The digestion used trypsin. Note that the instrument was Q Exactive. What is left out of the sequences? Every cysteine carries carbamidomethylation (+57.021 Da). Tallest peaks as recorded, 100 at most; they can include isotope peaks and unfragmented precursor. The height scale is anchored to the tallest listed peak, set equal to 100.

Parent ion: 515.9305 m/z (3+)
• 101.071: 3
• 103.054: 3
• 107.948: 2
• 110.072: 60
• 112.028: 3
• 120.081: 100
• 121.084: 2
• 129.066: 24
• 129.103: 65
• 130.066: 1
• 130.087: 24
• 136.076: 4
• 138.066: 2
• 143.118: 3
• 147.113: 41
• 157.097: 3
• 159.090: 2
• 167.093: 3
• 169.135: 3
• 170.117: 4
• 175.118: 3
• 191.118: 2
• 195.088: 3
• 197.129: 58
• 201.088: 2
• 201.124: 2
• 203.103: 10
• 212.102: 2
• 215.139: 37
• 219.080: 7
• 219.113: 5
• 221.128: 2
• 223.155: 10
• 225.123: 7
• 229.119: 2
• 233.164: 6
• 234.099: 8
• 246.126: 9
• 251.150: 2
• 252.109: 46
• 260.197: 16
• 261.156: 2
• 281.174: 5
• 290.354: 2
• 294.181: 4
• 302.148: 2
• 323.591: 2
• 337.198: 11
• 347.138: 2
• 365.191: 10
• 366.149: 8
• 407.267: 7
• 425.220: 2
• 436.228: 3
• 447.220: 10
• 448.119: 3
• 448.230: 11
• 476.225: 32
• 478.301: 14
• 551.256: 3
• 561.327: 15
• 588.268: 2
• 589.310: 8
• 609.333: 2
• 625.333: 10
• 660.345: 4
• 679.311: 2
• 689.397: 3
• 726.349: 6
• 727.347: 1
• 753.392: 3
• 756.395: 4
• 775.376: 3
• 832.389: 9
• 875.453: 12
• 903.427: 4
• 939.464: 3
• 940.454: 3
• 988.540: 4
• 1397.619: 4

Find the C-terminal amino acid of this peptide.
K = lysine.

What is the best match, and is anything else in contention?
EIGGHIADGAM[Oxidation]AFLK, probability 99%

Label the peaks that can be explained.
101.071  internal GA-CO
110.072  Imm-H
120.081  Imm-F
121.084  Imm-F isotope
129.066  internal GA
129.103  y1-H2O
130.087  y1-NH3
147.113  y1
167.093  internal GH-CO
191.118  internal AF-CO
195.088  internal GH
215.139  a2
219.080  internal AM[Oxidation]
219.113  internal AF
223.155  internal HI-CO
225.123  b2-H2O
251.150  internal HI
252.109  internal GGH
260.197  y2
347.138  internal GAM[Oxidation]A
365.191  internal IGGH
366.149  internal M[Oxidation]AF
407.267  y3
476.225  b5-H2O
478.301  y4
589.310  b6-H2O
625.333  y5
660.345  b7-H2O
689.397  y7-CH4SO
753.392  y7
775.376  b8-H2O
832.389  b9-H2O
903.427  b10-H2O
939.464  y9
988.540  y10-CH4SO

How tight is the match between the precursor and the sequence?
Since the calculated m/z is 515.9292, the error works out to +2.6 ppm.